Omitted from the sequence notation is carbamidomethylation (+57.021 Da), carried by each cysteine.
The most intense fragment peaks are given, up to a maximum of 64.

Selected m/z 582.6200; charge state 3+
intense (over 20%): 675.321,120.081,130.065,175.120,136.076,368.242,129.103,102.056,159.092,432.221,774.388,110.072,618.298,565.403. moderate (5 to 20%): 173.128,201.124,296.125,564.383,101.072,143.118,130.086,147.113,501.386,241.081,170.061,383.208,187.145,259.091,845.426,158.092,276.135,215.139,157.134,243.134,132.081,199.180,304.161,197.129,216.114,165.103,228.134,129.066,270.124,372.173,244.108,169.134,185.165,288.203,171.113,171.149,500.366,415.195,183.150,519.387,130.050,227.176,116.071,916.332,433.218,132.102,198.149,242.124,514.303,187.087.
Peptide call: WTLLEEEAVGWQER, probability 99%
Mods: none | Calculated monoisotopic mass: 1744.8420 Da | Intensity explained: 34% | Taxon: Homo sapiens | Order not shown by the fragments: W1-L4
Peak annotations: 175.120 -> y1; 304.161 -> y2; 432.221 -> y3; 618.298 -> y4; 675.321 -> y5; 774.388 -> y6; 845.426 -> y7; 514.303 -> b4; 158.092 -> y1-NH3; 415.195 -> y3-NH3; 270.124 -> b2-H2O; 383.208 -> b3-H2O; 228.134 -> int AVG; 101.072 -> immonium Q; 102.056 -> immonium E; 159.092 -> immonium W

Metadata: The biological source of the sample is Homo sapiens. The sample: material: peripheral blood mononuclear cells; treatment: inflammatory stimulation plus dexamethasone; extract: cytoplasmic proteins. Protein digestion was performed with trypsin. Tandem mass spectra were obtained by HCD.